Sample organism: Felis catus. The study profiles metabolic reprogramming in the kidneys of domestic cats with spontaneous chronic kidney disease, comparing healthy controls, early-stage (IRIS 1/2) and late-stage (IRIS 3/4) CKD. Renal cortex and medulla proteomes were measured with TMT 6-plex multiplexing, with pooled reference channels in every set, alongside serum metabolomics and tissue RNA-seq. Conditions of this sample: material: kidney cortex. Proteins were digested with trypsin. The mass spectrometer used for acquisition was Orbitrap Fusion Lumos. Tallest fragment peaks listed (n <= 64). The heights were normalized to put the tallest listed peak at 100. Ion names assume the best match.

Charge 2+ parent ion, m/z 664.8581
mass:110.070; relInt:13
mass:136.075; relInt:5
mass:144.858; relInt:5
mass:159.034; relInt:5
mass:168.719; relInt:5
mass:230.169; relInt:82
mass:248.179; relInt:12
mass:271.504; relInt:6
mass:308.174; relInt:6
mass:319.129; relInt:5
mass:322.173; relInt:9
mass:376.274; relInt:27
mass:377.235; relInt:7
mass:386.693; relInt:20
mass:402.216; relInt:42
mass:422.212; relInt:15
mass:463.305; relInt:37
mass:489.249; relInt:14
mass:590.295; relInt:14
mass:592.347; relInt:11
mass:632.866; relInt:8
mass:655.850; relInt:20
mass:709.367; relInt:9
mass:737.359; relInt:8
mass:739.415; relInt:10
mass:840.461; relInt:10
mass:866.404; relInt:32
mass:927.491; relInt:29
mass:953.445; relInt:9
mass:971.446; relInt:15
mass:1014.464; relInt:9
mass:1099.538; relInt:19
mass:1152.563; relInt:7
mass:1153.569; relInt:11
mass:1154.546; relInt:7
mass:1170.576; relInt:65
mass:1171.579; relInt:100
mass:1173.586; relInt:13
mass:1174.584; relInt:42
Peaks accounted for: intact tag 230.169, y1+ 376.274, b2+ 402.216, y2+ 463.305, b3+ 489.249, b4+ 590.295, y3+ 592.347, precursor-H2O++ 655.850, a5+ 709.367, b5+ 737.359, y4+ 739.415, y5+ 840.461, b6+ 866.404, y6+ 927.491, b7+ 953.445
Suggested sequence: [+229.1629]-GDSTFESK[+229.1629]
Match confidence: firm
Close rivals: -
PTMs: a TMT 6/10/11-plex tag on the N-terminus and a TMT 6/10/11-plex tag on K8
Molecular formula: C52[13C]8H95N11[15N]2O20
Calculated monoisotopic mass: 1327.7025 Da
Share of listed intensity explained: 46%